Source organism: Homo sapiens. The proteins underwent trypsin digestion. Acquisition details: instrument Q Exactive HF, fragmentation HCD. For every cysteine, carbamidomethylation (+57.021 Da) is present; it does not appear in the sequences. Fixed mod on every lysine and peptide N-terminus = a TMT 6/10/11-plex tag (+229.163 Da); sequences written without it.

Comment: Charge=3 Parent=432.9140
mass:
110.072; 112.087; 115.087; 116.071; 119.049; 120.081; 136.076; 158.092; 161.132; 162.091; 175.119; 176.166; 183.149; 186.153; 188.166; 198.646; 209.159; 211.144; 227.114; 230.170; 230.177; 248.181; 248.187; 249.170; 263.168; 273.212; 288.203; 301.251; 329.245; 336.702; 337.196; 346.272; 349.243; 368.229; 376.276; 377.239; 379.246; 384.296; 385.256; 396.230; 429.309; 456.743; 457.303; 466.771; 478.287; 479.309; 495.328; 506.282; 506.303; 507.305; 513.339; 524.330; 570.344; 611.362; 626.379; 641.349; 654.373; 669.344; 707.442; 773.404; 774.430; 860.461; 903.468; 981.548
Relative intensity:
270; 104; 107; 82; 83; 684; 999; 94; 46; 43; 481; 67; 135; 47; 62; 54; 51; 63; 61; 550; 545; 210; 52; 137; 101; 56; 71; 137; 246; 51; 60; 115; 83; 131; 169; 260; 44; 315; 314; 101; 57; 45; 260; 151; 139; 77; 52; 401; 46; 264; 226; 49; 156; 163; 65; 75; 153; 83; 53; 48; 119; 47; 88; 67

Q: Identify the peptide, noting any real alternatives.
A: FEYSRPIR (very strong)

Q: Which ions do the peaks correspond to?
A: imm. R-NH3 112.087; imm. F 120.081; imm. Y 136.076; y1-NH3 158.092; y1 175.119; int. PI-CO 183.149; int. PI 211.144; cleaved tag 230.170; y2 288.203; a1 349.243; y3-NH3 368.229; b1 377.239; y3 385.256; y6²⁺ 396.230; b5²⁺ 456.743; a2 478.287; b2 506.282; y4-NH3 524.330; y5-NH3 611.362; a3 641.349; b3 669.344; y6-NH3 774.430; y7-NH3 903.468

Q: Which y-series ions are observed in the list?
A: y1, y2, y3 and y6.